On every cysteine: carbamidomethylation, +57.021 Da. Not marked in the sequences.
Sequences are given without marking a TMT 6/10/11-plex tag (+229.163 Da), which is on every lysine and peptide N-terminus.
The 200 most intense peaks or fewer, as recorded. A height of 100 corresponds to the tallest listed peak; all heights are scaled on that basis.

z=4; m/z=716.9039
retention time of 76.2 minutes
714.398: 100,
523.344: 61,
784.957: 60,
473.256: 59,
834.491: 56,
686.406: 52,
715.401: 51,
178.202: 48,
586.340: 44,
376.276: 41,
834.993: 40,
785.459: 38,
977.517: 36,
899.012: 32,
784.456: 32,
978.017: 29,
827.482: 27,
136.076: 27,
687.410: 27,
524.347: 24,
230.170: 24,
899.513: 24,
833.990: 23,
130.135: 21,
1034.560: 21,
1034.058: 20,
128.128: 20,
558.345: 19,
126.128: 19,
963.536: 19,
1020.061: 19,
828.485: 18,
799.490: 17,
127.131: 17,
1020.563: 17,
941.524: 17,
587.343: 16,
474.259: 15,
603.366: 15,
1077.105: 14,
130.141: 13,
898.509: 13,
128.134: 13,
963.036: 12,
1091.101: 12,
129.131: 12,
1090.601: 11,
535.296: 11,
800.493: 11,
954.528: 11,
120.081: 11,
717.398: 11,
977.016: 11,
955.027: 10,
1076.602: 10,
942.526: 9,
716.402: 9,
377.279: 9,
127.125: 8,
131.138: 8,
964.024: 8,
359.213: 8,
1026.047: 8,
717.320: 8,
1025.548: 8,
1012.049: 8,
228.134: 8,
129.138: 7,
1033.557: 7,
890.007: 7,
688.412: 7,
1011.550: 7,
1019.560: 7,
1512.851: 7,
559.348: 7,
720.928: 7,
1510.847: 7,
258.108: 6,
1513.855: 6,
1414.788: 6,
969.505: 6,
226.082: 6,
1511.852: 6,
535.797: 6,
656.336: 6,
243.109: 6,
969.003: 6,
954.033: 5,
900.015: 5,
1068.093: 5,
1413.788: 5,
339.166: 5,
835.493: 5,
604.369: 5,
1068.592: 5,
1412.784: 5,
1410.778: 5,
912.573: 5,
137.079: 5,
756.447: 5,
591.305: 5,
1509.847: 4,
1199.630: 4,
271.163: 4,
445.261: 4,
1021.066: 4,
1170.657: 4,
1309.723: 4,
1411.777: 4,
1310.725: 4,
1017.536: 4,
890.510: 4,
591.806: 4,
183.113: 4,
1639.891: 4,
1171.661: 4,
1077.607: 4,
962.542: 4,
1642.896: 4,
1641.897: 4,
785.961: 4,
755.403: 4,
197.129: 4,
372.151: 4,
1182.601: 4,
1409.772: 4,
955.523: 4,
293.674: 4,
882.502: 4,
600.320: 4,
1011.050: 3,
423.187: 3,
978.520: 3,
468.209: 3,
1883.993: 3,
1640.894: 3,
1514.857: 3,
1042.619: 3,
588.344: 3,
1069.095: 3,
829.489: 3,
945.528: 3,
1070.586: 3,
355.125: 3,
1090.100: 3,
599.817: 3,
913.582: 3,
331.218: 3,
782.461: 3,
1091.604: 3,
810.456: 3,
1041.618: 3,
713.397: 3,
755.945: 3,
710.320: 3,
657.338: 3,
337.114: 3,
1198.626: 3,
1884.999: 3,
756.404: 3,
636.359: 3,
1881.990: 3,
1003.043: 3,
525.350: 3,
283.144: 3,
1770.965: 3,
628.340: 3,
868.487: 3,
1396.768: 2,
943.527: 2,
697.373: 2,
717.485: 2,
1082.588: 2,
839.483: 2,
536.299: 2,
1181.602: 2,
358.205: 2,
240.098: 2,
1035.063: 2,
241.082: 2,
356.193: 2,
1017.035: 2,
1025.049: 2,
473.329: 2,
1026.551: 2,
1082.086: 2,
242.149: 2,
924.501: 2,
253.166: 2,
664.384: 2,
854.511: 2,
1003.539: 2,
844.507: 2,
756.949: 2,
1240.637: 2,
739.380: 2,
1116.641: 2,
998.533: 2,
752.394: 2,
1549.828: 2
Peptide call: ENLQLNQEVGAIREELLYFK
Match confidence: almost certain, 99%
Chemical formula: C124[13C]8H212N30[15N]2O38; Precursor error: +0.5 ppm; Cleavages seen: 17 of 19; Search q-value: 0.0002; Protein match: N-acetyltaurine hydrolase (Pter, Q60866); Order not shown by the fragments: A11-R13
Peak assignments:
  376.276 y1+
  523.344 y2+
  686.406 y3+
  799.490 y4+
  912.573 y5+
  1041.618 y6+
  1170.657 y7+
  755.945 y10++
  784.456 y11++
  833.990 y12++
  898.509 y13++
  962.542 y14++
  1019.560 y15++
  359.213 b1+
  473.256 b2+
  586.340 b3+
  714.398 b4+
  827.482 b5+
  941.524 b6+
  1198.626 b8+
  977.016 b15++
  1033.557 b16++
  1090.100 b17++
  782.461 y4-NH3+
  1309.723 y8-NH3+
  954.033 y14-NH3++
  1011.050 y15-NH3++
  697.373 b4-NH3+
  810.456 b5-NH3+
  924.501 b6-NH3+
  1181.602 b8-NH3+
  1025.049 b16-NH3++
  331.218 a1+
  445.261 a2+
  558.345 a3+
  228.134 internal NL
  240.098 internal QE-H2O
  242.149 internal LQ
  243.109 internal NQ
  258.108 internal QE
  356.193 internal NLQ
  372.151 internal NQE
  120.081 immonium F
  136.076 immonium Y
  230.170 intact tag
  126.128 reporter ion
  127.125 reporter ion
  127.131 reporter ion
  128.128 reporter ion
  128.134 reporter ion
  129.131 reporter ion
  129.138 reporter ion
  130.135 reporter ion
  130.141 reporter ion
  131.138 reporter ion
  137.079 immonium Y isotope
  377.279 y1+ isotope
  474.259 b2+ isotope
  524.347 y2+ isotope
  525.350 y2+ 2nd isotope
  559.348 a3+ isotope
  587.343 b3+ isotope
  588.344 b3+ 2nd isotope
  687.410 y3+ isotope
  688.412 y3+ 2nd isotope
  715.401 b4+ isotope
  716.402 b4+ 2nd isotope
  756.447 y10++ isotope
  756.949 y10++ 2nd isotope
  784.957 y11++ isotope
  785.459 y11++ 2nd isotope
  785.961 y11++ 3rd isotope
  800.493 y4+ isotope
  828.485 b5+ isotope
  829.489 b5+ 2nd isotope
  913.582 y5+ isotope
  942.526 b6+ isotope
  943.527 b6+ 2nd isotope
  954.528 y14-NH3++ isotope
  955.027 y14-NH3++ 2nd isotope
  955.523 y14-NH3++ 3rd isotope
  1011.550 y15-NH3++ isotope
  1012.049 y15-NH3++ 2nd isotope
  1042.619 y6+ isotope
  1171.661 y7+ isotope
  1310.725 y8-NH3+ isotope

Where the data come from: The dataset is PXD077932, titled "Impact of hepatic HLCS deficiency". Source species: Mus musculus. Conditions of this sample: run type: fraction series; material: liver; genotype: Hlcs floxed; time: 24 h fasted; tmt mix: eGFP-injected control and iCre-injected Hlcs liver knockout; fraction: 4. The digestion used trypsin. Fragment spectra were generated by HCD and measured on Orbitrap Fusion Lumos.